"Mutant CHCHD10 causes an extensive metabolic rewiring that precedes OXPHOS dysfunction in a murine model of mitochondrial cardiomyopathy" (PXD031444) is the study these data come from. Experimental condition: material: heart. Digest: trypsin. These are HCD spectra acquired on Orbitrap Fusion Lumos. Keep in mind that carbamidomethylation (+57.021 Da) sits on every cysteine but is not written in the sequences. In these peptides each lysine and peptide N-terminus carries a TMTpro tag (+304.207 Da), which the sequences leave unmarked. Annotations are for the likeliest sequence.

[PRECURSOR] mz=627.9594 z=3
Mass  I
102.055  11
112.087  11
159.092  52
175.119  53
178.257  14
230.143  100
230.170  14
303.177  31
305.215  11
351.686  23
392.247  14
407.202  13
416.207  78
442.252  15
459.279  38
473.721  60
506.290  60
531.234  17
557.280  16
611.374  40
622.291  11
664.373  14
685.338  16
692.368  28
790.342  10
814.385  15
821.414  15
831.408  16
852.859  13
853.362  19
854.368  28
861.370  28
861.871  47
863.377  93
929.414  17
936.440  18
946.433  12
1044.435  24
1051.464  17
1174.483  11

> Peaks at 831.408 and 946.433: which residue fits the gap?
Subtraction gives 115.025, which matches the residue mass of aspartate (D) (115.027).

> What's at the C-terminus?
Arginine, i.e. R.

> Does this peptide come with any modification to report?
Negative.

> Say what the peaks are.
y1+ +R (175.119) | y2+ +Q (303.177) | y3+ +R (459.279) | y3++ (230.143) | y5++ +QD (351.686) | y6+ +E (831.408) | y6++ (416.207) | y7+ +D (946.433) | y7++ (473.721) | y8++ +D (531.234) | b1+ +S (392.247) | b2+ +N (506.290) | b3+ +W (692.368) | b4+ +E (821.414) | b5+ +D (936.440) | b6+ +D (1051.464) | y3-NH3+ (442.252) | y4-NH3+ (557.280) | y5-NH3+ (685.338) | y6-NH3+ (814.385) | y6-H2O++ (407.202) | y7-NH3+ (929.414) | y8-NH3+ (1044.435) | a3+ (664.373) | prec-NH3+++ (622.291) | imm. E (102.055) | imm. R-NH3 (112.087) | imm. W (159.092) | intact tag (305.215)

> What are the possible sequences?
SNWEDDEQDRQR
Assignment confidence: 99%

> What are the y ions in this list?
y1, y2, y3, y5, y6, y7 and y8.

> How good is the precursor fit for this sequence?
Compared with the calculated m/z (627.9597), the error amounts to -0.5 ppm.